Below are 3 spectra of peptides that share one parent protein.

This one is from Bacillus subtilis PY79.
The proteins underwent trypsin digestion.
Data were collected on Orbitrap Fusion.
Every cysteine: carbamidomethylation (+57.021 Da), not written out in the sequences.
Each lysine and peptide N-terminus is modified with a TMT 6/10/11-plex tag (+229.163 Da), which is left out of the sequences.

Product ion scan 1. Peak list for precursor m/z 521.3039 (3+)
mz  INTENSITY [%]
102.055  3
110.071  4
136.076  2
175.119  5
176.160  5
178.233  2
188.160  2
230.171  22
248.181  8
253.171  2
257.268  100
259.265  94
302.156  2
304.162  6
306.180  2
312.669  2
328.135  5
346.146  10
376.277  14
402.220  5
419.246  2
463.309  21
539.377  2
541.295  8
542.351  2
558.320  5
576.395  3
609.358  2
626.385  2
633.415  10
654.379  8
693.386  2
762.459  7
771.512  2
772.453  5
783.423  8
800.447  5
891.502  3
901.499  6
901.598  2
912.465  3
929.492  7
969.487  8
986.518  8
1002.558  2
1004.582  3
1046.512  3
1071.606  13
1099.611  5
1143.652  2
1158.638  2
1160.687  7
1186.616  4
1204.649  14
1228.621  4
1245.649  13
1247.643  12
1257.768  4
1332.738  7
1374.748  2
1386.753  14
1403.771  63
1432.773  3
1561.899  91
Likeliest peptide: GDRLEEGISK
Estimated confidence: 99%
Competing matches: none in contention
Identified fragments: 376.277 [y1 +K] | 463.309 [y2 +S] | 576.395 [y3 +I] | 633.415 [y4 +G] | 762.459 [y5 +E] | 891.502 [y6 +E] | 1004.582 [y7 +L] | 1160.687 [y8 +R] | 402.220 [b2 +GD] | 558.320 [b3 +R] | 800.447 [b5 +LE] | 929.492 [b6 +E] | 986.518 [b7 +G] | 1143.652 [y8-17] | 541.295 [b3-17] | 654.379 [b4-17] | 783.423 [b5-17] | 912.465 [b6-17] | 969.487 [b7-17] | 772.453 [a5] | 901.499 [a6] | 1561.899 [precursor] | 102.055 [Imm-E] | 230.171 [whole tag]

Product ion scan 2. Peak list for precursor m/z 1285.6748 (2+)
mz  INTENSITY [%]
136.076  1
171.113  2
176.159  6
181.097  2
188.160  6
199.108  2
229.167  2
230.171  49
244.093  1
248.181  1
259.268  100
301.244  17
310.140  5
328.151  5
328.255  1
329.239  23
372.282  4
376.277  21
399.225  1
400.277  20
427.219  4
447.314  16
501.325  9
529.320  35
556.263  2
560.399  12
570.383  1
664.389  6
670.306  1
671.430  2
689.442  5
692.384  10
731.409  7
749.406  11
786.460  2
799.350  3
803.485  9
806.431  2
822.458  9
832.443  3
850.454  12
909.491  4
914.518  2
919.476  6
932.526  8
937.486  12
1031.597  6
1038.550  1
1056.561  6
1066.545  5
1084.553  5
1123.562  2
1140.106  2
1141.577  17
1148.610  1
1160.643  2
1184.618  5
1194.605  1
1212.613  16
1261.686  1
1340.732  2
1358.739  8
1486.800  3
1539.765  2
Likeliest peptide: VAEYGTSFGAPTEVENELAK
Estimated confidence: 99%
Competing matches: none in contention
Identified fragments: 376.277 [y1 +K] | 447.314 [y2 +A] | 560.399 [y3 +L] | 689.442 [y4 +E] | 803.485 [y5 +N] | 932.526 [y6 +E] | 1031.597 [y7 +V] | 1160.643 [y8 +E] | 1261.686 [y9 +T] | 1358.739 [y10 +P] | 1486.800 [y12 +GA] | 329.239 [b1 +V] | 400.277 [b2 +A] | 529.320 [b3 +E] | 692.384 [b4 +Y] | 749.406 [b5 +G] | 850.454 [b6 +T] | 937.486 [b7 +S] | 1084.553 [b8 +F] | 1141.577 [b9 +G] | 1212.613 [b10 +A] | 1539.765 [b13 +PTE] | 671.430 [y4-18] | 786.460 [y5-17] | 914.518 [y6-18] | 1340.732 [y10-18] | 832.443 [b6-18] | 919.476 [b7-18] | 1066.545 [b8-18] | 1123.562 [b9-18] | 1194.605 [b10-18] | 301.244 [a1] | 372.282 [a2] | 501.325 [a3] | 664.389 [a4] | 822.458 [a6] | 909.491 [a7] | 1056.561 [a8] | 1184.618 [a10] | 171.113 [internal PT-28] | 181.097 [internal PT-18] | 199.108 [internal PT] | 244.093 [internal EN] | 310.140 [internal PTE-18] | 328.151 [internal PTE] | 427.219 [internal PTEV] | 556.263 [internal PTEVE] | 670.306 [internal PTEVEN] | 136.076 [Imm-Y] | 230.171 [whole tag]

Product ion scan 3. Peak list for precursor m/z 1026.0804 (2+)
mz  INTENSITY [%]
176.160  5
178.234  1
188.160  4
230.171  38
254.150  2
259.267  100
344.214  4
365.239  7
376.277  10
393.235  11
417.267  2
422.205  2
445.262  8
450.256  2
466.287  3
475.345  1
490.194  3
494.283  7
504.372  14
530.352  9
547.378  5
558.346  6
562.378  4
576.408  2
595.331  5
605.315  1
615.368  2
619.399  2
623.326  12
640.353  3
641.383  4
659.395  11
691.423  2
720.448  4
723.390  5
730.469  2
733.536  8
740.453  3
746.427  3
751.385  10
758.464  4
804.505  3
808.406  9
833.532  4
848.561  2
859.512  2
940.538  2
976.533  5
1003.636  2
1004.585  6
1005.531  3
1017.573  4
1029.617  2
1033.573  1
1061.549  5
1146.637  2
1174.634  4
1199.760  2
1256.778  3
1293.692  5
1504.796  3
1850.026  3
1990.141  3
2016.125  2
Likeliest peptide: NTITVPYNDLESVK
Estimated confidence: 90%
Competing matches: none in contention
Identified fragments: 376.277 [y1 +K] | 475.345 [y2 +V] | 562.378 [y3 +S] | 691.423 [y4 +E] | 804.505 [y5 +L] | 1033.573 [y7 +ND] | 1293.692 [y9 +PY] | 344.214 [b1 +N] | 445.262 [b2 +T] | 558.346 [b3 +I] | 659.395 [b4 +T] | 758.464 [b5 +V] | 641.383 [b4-18] | 740.453 [b5-18] | 417.267 [a2] | 530.352 [a3] | 730.469 [a5] | 1017.573 [precursor-17(2+)] | 230.171 [whole tag]

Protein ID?
Glutamate-1-semialdehyde 2,1-aminomutase (hemL, P30949).

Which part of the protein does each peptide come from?
VAEYGTSFGAPTEVENELAK (81-100), NTITVPYNDLESVK (178-191), GDRLEEGISK (330-339).

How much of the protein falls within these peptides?
A total of 44 of 430 residues (10%).